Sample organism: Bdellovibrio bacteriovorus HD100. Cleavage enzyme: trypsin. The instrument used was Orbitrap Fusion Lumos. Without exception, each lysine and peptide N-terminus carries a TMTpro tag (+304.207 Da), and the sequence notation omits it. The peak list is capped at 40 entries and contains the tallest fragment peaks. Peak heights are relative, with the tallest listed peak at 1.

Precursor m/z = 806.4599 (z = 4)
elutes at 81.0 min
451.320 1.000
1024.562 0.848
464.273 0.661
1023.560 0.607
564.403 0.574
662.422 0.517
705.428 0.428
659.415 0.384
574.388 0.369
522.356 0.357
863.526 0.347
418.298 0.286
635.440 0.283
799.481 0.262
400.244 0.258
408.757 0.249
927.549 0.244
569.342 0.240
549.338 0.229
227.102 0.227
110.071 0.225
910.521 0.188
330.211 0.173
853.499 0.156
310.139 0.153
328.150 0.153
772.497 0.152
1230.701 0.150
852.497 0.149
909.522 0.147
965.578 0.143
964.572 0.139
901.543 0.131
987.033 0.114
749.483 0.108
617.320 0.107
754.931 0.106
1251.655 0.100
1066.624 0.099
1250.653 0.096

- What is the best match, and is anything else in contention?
  IMIHQPLLSGGGLSGQVTDIEIHAK 99%

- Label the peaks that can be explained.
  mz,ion
451.320,y1
522.356,y2
659.415,y3
330.211,y3++
772.497,y4
901.543,y5
1230.701,y8
987.033,y17++
418.298,b1
549.338,b2
662.422,b3
799.481,b4
400.244,b4++
464.273,b5++
569.342,b7++
754.931,b12++
909.522,b5-H2O
910.521,b5-NH3
110.071,H immonium
Probably co-isolated: IGVMFGNPETTTGGNALK/3 at m/z 805.78, with y2 564.403, b3 574.388, y3 635.440, b4 705.428, y4 749.483, b5 852.497, y6 863.526, y7 964.572, b7 1023.560